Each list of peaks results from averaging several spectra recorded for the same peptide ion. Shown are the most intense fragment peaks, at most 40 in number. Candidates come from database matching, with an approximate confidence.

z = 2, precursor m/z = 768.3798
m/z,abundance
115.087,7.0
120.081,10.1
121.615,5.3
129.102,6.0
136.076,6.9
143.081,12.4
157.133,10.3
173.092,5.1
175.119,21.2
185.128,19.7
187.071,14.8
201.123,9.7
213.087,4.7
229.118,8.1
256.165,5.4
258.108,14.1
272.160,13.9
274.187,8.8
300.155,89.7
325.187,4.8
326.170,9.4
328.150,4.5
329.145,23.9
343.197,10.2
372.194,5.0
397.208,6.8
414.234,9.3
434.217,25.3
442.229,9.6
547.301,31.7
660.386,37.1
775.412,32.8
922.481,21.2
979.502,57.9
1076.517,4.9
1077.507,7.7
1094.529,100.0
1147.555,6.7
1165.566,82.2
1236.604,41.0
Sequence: ADIAAN[Deamidated]GFDILC[Carbamidomethyl]VR, 0.99
Chemical formula: C66H106N18O22S | Share of listed intensity explained: 88% | Cleavages seen: 12 of 13 | From protein: 3-isopropylmalate dehydrogenase (leuB, P30125) | Stretches of unproven order: A1-D2
Peaks accounted for: 1094.529 y9, 300.155 b3, 1165.566 y10, 979.502 y8, 1236.604 y11, 660.386 y5, 775.412 y6, 547.301 y4, 434.217 y3, 922.481 y7, 175.119 y1, 185.128 int(IA), 187.071 b2, 258.108 int(AAN[Deamidated]), 272.160 a3, 143.081 int(AA), 157.133 int(IA-CO), 120.081 Imm-F, 201.123 int(DI-CO), 442.229 b5, 414.234 a5, 274.187 y2, 229.118 int(DI), 1077.507 y9-NH3, 115.087 int(AA-CO), 1147.555 y10-H2O, 256.165 int(IAA), 1076.517 y9-H2O

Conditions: The sample was obtained from Escherichia coli. Fragmentation: HCD.